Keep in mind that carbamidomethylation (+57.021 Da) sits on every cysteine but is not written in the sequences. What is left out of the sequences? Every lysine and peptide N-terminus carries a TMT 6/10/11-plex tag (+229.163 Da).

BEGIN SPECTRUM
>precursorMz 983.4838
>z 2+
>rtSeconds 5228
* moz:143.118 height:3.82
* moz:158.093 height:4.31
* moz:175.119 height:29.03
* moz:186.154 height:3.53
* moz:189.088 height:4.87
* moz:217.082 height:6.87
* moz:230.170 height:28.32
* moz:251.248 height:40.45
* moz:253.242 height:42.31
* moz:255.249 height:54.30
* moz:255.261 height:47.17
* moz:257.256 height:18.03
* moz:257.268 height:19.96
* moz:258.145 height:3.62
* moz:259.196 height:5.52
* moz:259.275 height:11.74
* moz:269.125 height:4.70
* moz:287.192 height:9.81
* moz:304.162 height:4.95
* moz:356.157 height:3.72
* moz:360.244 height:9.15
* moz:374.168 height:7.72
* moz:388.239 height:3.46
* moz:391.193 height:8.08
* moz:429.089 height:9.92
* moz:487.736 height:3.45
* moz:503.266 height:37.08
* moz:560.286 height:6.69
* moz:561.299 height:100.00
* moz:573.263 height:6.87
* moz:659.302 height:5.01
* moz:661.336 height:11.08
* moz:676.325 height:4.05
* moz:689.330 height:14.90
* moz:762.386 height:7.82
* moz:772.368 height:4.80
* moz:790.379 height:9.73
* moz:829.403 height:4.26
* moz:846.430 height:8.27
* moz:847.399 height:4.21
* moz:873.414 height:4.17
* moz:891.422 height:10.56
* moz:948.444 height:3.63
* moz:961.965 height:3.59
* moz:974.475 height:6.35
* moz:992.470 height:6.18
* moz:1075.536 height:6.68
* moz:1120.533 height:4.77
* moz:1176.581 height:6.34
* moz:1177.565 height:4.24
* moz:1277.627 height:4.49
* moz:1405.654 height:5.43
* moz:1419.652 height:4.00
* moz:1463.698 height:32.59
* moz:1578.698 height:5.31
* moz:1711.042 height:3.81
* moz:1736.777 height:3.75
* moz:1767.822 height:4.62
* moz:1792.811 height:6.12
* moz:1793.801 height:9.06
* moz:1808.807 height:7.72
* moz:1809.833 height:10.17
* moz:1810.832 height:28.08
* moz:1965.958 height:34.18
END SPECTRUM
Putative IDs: {"GTDGETTTQGLDGLSER": 0.99}
Calculated mass: 1964.9490 Da | Precursor mass error: +2.1 ppm | Explained intensity: 55% | Backbone bonds with an ion: 15 of 16 | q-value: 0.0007 | Order not shown by the fragments: G13-L14
What each peak is:
| m/z | ion |
|---|---|
| 158.093 | y1-NH3 |
| 175.119 | y1 |
| 189.088 | int TD-CO |
| 217.082 | int TD |
| 230.170 | intact tag |
| 258.145 | int GLS |
| 259.196 | a1 |
| 287.192 | b1 |
| 304.162 | y2 |
| 360.244 | a2 |
| 374.168 | y3-NH3 |
| 388.239 | b2 |
| 391.193 | y3 |
| 503.266 | b3 |
| 560.286 | b4 |
| 561.299 | y5 |
| 659.302 | y6-NH3 |
| 661.336 | a5 |
| 676.325 | y6 |
| 689.330 | b5 |
| 762.386 | a6 |
| 772.368 | b6-H2O |
| 790.379 | b6 |
| 829.403 | y8-NH3 |
| 846.430 | y8 |
| 873.414 | b7-H2O |
| 891.422 | b7 |
| 992.470 | b8 |
| 1075.536 | y10 |
| 1120.533 | b9 |
| 1176.581 | y11 |
| 1177.565 | b10 |
| 1277.627 | y12 |
| 1405.654 | b12 |
| 1463.698 | y14 |
| 1965.958 | precursor |

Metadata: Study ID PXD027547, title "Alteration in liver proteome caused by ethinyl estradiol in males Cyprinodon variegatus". The biological material was derived from Cyprinodon variegatus. Peptides were produced with trypsin as the protease. The instrument used was LTQ Orbitrap Elite.